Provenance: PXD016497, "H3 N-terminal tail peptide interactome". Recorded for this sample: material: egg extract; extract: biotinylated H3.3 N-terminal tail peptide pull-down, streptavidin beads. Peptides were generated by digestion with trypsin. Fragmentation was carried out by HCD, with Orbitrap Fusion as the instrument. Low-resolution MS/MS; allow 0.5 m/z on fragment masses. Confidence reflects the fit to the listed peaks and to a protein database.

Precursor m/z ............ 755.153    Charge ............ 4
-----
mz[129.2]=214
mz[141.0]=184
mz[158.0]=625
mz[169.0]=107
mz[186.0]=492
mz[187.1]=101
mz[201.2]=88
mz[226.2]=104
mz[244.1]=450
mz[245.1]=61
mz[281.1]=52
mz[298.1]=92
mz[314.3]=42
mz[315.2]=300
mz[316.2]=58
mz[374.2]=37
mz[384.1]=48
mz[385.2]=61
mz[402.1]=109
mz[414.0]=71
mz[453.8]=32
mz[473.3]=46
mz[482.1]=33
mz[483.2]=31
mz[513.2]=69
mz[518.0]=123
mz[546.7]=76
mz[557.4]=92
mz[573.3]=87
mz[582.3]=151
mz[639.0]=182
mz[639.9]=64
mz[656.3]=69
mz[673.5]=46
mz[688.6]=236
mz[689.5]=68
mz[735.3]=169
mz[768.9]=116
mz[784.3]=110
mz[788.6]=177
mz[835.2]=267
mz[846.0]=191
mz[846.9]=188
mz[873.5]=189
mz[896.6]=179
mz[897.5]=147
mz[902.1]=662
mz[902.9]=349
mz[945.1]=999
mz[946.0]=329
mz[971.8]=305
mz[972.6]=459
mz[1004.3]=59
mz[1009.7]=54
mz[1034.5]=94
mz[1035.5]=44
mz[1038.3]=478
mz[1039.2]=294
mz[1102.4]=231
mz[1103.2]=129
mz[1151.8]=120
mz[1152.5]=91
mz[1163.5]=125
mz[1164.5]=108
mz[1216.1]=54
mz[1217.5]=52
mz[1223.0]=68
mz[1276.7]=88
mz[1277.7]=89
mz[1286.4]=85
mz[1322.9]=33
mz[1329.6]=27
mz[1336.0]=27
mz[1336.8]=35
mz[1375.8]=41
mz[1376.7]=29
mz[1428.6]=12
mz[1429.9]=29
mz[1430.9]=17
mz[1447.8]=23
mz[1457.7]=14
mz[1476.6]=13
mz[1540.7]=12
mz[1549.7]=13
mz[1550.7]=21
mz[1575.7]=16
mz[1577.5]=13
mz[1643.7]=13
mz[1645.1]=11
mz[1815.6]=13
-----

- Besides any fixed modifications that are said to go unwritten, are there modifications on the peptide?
  None to report.

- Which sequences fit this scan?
  1. NAESNAEVKGLDVDSLVIEHIQVNKAPK | 99%

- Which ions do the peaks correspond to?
  y1-18 = 129.2, a2 = 158.0, b2-17 = 169.0, b2 = 186.0, y2-18 = 226.2, y2 = 244.1, b3-17 or y3-17 = 298.1, y3 = 315.2, a4 = 374.2, b4-18 = 384.1, b4-17 = 385.2, b4 = 402.1, y9^2 = 518.0, y5 = 557.4, y10^2 = 582.3, y11^2 = 639.0, y6 = 656.3, y18^3 = 673.5, y12^2 = 688.6, y20^3 = 735.3, y7 = 784.3, y14^2 = 788.6, y23^3 = 835.2, y15^2 = 846.0, y25^3 or b25^3 = 902.1, y26^3 = 945.1, y18^2 = 1009.7, y9 = 1034.5, y9 M+1 = 1035.5, y19^2 = 1038.3, y20^2 = 1102.4, y21^2 = 1151.8, y10 = 1163.5, y10 M+1 = 1164.5, y22^2 = 1216.1, y11 = 1276.7, y11 M+1 = 1277.7, y12 = 1375.8, y12 M+1 = 1376.7